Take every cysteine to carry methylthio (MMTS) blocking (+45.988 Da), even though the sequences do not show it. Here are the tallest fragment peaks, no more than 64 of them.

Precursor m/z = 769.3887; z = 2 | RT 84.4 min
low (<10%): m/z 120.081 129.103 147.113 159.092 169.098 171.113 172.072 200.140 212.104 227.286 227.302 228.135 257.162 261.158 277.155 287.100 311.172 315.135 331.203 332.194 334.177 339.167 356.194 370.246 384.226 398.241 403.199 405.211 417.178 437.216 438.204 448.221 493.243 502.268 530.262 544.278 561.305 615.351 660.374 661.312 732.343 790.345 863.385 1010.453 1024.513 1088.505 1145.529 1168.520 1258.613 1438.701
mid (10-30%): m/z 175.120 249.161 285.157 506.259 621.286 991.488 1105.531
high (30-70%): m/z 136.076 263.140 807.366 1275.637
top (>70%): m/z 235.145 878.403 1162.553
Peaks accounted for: 136.076 is immonium Y; 159.092 is immonium W; 171.113 is int(IG); 172.072 is int(GN); 175.120 is y1; 200.140 is int(NL-CO); 228.135 is int(NL); 235.145 is a2; 249.161 is int(YI-CO); 263.140 is b2; 277.155 is int(YI); 285.157 is int(IGN); 334.177 is int(YIG); 356.194 is int(GNLA); 398.241 is int(IGNL); 405.211 is y3; 448.221 is int(YIGN); 506.259 is y4; 530.262 is b5-NH3; 621.286 is y5; 660.374 is b6; 790.345 is y6-NH3; 807.366 is y6; 878.403 is y7; 991.488 is y8; 1088.505 is y9-NH3; 1105.531 is y9; 1145.529 is y10-NH3; 1162.553 is y10; 1258.613 is y11-NH3; 1275.637 is y11; 1438.701 is y12
First choice: VYIGNLAWDTTER, probability 0.99
Elemental formula: C69H104N18O22
Theoretical neutral mass: 1536.7573 Da
Explained intensity: 86%
Backbone bonds with an ion: 11 of 12
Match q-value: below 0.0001
Order not shown by the fragments: T11-E12

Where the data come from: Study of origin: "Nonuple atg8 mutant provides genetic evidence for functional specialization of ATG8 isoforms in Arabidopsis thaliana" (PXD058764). The sample was obtained from Arabidopsis thaliana. The sample: strain: Col-0; material: seedlings, 7-day-old; extract: streptavidin pull-down of biotinylated proteins, on-bead trypsin digest. Protein digestion was performed with trypsin. Recorded with HCD fragmentation (instrument: Orbitrap Exploris 480).